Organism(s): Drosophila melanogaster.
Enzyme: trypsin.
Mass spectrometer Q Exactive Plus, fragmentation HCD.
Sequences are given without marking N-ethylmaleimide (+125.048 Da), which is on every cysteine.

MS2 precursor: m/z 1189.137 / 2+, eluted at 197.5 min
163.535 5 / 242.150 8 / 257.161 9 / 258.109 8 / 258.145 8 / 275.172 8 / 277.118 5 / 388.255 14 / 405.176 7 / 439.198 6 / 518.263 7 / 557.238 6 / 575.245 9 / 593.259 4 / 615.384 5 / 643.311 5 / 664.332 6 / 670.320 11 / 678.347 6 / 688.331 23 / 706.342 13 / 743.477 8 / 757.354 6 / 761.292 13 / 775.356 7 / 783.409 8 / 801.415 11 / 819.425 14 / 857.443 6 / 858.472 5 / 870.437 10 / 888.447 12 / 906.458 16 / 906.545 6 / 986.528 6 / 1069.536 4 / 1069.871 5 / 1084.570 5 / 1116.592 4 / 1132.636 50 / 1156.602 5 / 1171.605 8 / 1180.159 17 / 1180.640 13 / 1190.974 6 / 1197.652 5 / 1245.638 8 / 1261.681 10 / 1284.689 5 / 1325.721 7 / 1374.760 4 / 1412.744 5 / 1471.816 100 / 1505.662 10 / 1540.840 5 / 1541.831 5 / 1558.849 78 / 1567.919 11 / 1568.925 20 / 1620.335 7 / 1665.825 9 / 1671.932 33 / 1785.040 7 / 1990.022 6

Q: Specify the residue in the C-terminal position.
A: Lysine (K)

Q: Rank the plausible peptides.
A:
* AGEFSTLLSPLEPEYKQVLQK (confidence 99%)

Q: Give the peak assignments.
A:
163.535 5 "?" / 242.150 8 "int LQ" / 257.161 9 "y2-H2O" / 258.109 8 "b3" / 258.145 8 "y2-NH3" / 275.172 8 "y2" / 277.118 5 "int EF" / 388.255 14 "y3" / 405.176 7 "b4" / 439.198 6 "?" / 518.263 7 "int PEYK" / 557.238 6 "?" / 575.245 9 "b6-H2O" / 593.259 4 "b6" / 615.384 5 "y5" / 643.311 5 "?" / 664.332 6 "?" / 670.320 11 "?" / 678.347 6 "a7" / 688.331 23 "b7-H2O" / 706.342 13 "b7" / 743.477 8 "y6" / 757.354 6 "?" / 761.292 13 "?" / 775.356 7 "?" / 783.409 8 "?" / 801.415 11 "b8-H2O" / 819.425 14 "b8" / 857.443 6 "?" / 858.472 5 "?" / 870.437 10 "?" / 888.447 12 "b9-H2O" / 906.458 16 "b9" / 906.545 6 "y7" / 986.528 6 "?" / 1069.536 4 "?" / 1069.871 5 "?" / 1084.570 5 "?" / 1116.592 4 "b11" / 1132.636 50 "y9" / 1156.602 5 "?" / 1171.605 8 "?" / 1180.159 17 "?" / 1180.640 13 "?" / 1190.974 6 "?" / 1197.652 5 "?" / 1245.638 8 "b12" / 1261.681 10 "y10" / 1284.689 5 "?" / 1325.721 7 "?" / 1374.760 4 "y11" / 1412.744 5 "?" / 1471.816 100 "y12" / 1505.662 10 "?" / 1540.840 5 "y13-H2O" / 1541.831 5 "y13-NH3" / 1558.849 78 "y13" / 1567.919 11 "?" / 1568.925 20 "?" / 1620.335 7 "?" / 1665.825 9 "?" / 1671.932 33 "y14" / 1785.040 7 "?" / 1990.022 6 "b18"

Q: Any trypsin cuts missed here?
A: 1 found, after K16.

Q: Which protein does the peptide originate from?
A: Exportin-2 (Cse1, Q9XZU1), residues 945 to 965.